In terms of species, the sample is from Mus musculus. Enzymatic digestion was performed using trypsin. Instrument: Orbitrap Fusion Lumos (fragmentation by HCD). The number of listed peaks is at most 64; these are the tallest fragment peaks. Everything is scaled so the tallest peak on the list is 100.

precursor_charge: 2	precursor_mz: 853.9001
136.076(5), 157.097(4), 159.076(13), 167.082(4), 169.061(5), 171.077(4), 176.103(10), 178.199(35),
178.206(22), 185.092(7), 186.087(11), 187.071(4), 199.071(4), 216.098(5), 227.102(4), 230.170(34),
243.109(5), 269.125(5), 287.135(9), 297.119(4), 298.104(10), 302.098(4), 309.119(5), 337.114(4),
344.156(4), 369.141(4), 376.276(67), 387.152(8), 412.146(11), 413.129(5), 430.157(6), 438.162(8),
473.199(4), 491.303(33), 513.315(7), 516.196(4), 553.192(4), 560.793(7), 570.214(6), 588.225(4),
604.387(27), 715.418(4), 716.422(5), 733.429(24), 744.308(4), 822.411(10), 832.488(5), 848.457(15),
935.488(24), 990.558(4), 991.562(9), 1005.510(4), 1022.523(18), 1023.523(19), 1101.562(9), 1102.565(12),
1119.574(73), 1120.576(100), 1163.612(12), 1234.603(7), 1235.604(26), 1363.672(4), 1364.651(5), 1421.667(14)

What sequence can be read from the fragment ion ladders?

Neutral precursor mass: 1705.786 Da, from m/z 853.9001 at charge 2+.

Series: y; read from: C-terminus; start: water plus a proton (19.018):
y1 376.276: +357.258 = K(+229.16)
y2 491.303: +115.027 = D
y3 604.387: +113.084 = L/I
y4 733.429: +129.042 = E
y5 848.457: +115.028 = D
y6 935.488: +87.031 = S
y7 1022.523: +87.035 = S
y8 1119.574: +97.051 = P
y9 1234.603: +115.029 = D
Gap between the last y ion and the whole peptide (MH+): 472.19 = a gap (residues unknown)

b fragments, read from the N-terminus, starting with one proton (1.007):
b2 159.076: +158.069 = a gap consistent with A + S, or G + T
b3 287.135: +128.059 = Q
b4 344.156: +57.021 = G
b5 473.199: +129.043 = E
b6 588.225: +115.026 = D

So far the sequence reads <gap 158.069>QGEDPSSDELDK[+229.1629], with masses in place of the unread parts. Each L may be isoleucine.

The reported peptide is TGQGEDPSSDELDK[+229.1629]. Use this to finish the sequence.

- TG: calculated 158.069, observed 158.069
Whole peptide: calculated 1705.785 Da, measured 1705.786.

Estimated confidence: 0.99
Annotation: int PS-CO 157.097; b2 159.076; int PS-H2O 167.082; int GE-H2O 169.061; int PS 185.092; int GQ 186.087; int GE 187.071; tag ion 230.170; int GQG 243.109; b3-H2O 269.125; b3 287.135; int GED 302.098; b4 344.156; y1 376.276; int DPSS 387.152; int QGED 430.157; b5 473.199; y2 491.303; int PSSDE 516.196; b6-H2O 570.214; b6 588.225; y3 604.387; y4-H2O 715.418; y4 733.429; y5 848.457; y6 935.488; y7 1022.523; y7 isotope 1023.523; y8-H2O 1101.562; y8 1119.574; y8 isotope 1120.576; y9 1234.603